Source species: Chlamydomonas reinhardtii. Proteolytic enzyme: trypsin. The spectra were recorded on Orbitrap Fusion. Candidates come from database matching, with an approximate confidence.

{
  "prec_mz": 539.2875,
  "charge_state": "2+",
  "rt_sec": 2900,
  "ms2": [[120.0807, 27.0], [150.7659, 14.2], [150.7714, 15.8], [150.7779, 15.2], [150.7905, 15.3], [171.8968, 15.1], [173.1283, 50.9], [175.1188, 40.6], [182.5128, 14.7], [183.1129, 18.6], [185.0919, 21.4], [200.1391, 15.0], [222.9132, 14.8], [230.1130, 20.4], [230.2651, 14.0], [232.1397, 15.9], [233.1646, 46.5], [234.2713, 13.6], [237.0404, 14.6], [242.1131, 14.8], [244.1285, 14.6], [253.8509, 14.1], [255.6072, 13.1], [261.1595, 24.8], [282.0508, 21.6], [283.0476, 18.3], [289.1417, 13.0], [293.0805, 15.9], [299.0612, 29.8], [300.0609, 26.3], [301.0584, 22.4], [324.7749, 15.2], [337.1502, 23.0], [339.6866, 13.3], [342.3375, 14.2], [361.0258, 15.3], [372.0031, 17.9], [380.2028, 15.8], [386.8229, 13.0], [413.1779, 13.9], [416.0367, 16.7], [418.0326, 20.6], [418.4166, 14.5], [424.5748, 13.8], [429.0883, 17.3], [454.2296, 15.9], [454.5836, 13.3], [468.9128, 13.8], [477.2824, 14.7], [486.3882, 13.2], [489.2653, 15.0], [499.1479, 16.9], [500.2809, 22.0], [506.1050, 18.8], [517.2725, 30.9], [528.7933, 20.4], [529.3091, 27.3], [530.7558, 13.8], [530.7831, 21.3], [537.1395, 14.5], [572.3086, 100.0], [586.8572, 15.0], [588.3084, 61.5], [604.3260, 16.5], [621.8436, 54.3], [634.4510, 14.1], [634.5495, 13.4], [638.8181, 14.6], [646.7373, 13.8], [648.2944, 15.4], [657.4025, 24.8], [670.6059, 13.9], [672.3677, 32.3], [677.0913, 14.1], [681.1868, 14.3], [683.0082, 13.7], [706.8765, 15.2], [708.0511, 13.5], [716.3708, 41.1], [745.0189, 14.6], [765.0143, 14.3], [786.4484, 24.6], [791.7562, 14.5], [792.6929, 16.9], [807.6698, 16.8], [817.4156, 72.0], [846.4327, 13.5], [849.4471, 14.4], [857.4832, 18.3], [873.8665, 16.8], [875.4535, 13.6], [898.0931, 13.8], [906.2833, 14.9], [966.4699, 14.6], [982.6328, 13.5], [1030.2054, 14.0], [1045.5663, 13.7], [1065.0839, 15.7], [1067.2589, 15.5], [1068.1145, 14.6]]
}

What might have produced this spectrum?
LFTQAGAVDR
How sure: 99%

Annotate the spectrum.
- y(1), 175.1188
- y(5), 517.2725
- y(6), 588.3084
- y(7), 716.3708
- y(8), 817.4156
- b(2), 261.1595
- a(2), 233.1646
- imm F, 120.0807

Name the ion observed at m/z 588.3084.
The ion y(6) accounts for m/z 588.3084: the last 6 residues (AGAVDR), charge 1+.